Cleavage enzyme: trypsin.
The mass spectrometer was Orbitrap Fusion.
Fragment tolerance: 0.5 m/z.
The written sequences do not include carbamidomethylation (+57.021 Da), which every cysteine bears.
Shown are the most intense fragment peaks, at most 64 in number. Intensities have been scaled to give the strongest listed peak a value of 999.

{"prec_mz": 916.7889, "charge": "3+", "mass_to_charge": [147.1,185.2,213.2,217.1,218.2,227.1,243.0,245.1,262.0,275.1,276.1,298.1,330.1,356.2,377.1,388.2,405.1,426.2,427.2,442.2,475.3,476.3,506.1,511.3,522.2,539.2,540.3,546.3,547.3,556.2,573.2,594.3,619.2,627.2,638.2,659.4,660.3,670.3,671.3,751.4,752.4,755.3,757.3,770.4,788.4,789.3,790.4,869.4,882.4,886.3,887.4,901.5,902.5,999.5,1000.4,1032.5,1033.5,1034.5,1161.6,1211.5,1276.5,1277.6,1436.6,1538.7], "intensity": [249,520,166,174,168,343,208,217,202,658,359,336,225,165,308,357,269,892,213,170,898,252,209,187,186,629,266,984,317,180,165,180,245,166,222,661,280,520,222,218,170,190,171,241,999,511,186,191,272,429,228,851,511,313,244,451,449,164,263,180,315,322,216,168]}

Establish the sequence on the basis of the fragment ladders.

Precursor (3+) at m/z 916.7889: neutral mass 2747.345 Da.

y series from the C-terminal end, starting value H2O + H+ (19.018):
y1 147.1: +128.1 = K/Q
y2 218.2: +71.1 = A
y3 275.1: +56.9 = G
y4 388.2: +113.1 = L/I
y5 475.3: +87.1 = S
y6 546.3: +71.0 = A
y7 659.4: +113.1 = L/I
y8 788.4: +129.0 = E
y9 901.5: +113.1 = L/I
y10 1032.5: +131.0 = M
y11 1161.6: +129.1 = E
y12 1276.5: +114.9 = D
y13 1436.6: +160.1 = C(+57.02)
Spacing between the final y ion and MH+: 1311.8 = an open gap

Reading the b ions from the N-terminus, with a proton (1.007) as the start:
b2 213.2: +212.2 = a gap that fits D + P, or L/I + V (order open)
b? 638.2: +425.0 = an open gap
b? 751.4: +113.2 = L/I
b? 882.4: +131.0 = M

Across the two ladders, b 882.4 to the complement of y 1436.6: 430.4 = an open gap

Partial sequence: [212.2][425.0]LM[430.4]CDEMLELASLGA(K/Q). Leu and Ile weigh the same, so both are written L.

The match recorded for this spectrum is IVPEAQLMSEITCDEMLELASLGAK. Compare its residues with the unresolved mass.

IV accounts for the 212.2 gap (calc. 212.152).
PEAQ accounts for the 425.0 gap (calc. 425.191).
SEIT accounts for the 430.4 gap (calc. 430.206).
Total: 2747.343 Da calculated, 2747.345 Da from the precursor.

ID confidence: secure, 99%
Labelled peaks:
  147.1 y1
  185.2 a2
  213.2 b2
  218.2 y2
  275.1 y3
  330.1 y7²⁺
  388.2 y4
  475.3 y5
  476.3 y5 isotope
  546.3 y6
  547.3 y6 isotope
  638.2 b6
  659.4 y7
  660.3 y7 isotope
  751.4 b7
  770.4 y8-H2O
  788.4 y8
  789.3 y8 isotope
  882.4 b8
  901.5 y9
  902.5 y9 isotope
  999.5 y18²⁺
  1032.5 y10
  1161.6 y11
  1276.5 y12
  1436.6 y13